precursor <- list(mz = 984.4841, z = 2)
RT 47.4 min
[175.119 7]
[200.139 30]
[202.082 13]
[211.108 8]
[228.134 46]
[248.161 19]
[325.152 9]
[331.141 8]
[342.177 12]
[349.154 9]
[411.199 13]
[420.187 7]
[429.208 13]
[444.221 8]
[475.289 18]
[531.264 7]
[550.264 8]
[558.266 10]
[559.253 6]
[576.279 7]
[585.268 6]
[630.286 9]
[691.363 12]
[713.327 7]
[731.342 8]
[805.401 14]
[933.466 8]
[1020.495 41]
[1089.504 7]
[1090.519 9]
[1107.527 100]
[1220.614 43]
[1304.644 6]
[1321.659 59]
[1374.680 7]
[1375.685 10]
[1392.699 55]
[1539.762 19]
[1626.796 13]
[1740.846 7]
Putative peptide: NLNSFATLSSQNSENITK
Estimated probability: 99%
Mods: none | Formula: C82H134N24O32 | Monoisotopic mass: 1966.9596 Da | Mass error: -3.0 ppm | Intensity explained: 92% | Bond coverage: 13 of 17 | Neutral mass: 1966.954 Da | Residues the ladder does not order: N1-L2, S13-E14, N15-I16, T17-K18
Peak identities:
[175.119 7] ?
[200.139 30] a2+
[202.082 13] internal NS
[211.108 8] b2-NH3+
[228.134 46] b2+
[248.161 19] y2+
[325.152 9] b3-NH3+
[331.141 8] internal NSF-H2O
[342.177 12] b3+
[349.154 9] internal NSF
[411.199 13] b4-H2O+
[420.187 7] internal NSFA
[429.208 13] b4+
[444.221 8] ?
[475.289 18] y4+
[531.264 7] ?
[550.264 8] ?
[558.266 10] b5-H2O+
[559.253 6] b5-NH3+
[576.279 7] b5+
[585.268 6] ?
[630.286 9] b6-NH3+
[691.363 12] y6+
[713.327 7] ?
[731.342 8] b7-NH3+
[805.401 14] y7+
[933.466 8] y8+
[1020.495 41] y9+
[1089.504 7] ?
[1090.519 9] ?
[1107.527 100] y10+
[1220.614 43] y11+
[1304.644 6] y12-NH3+
[1321.659 59] y12+
[1374.680 7] y13-H2O+
[1375.685 10] y13-H2O+ 13C
[1392.699 55] y13+
[1539.762 19] y14+
[1626.796 13] y15+
[1740.846 7] y16+

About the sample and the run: Taxon: Maribacter sp. MAR_2009_72. Sample details: strain: MAR_2009_72 (DSM 29384); material: cells; medium: HaHa_100V with 0.3 g/L casamino acids; treatment: galactose; dose: 2 g/L; time: harvest at OD600 0.25. The protease used was trypsin. These are HCD spectra acquired on Q Exactive HF.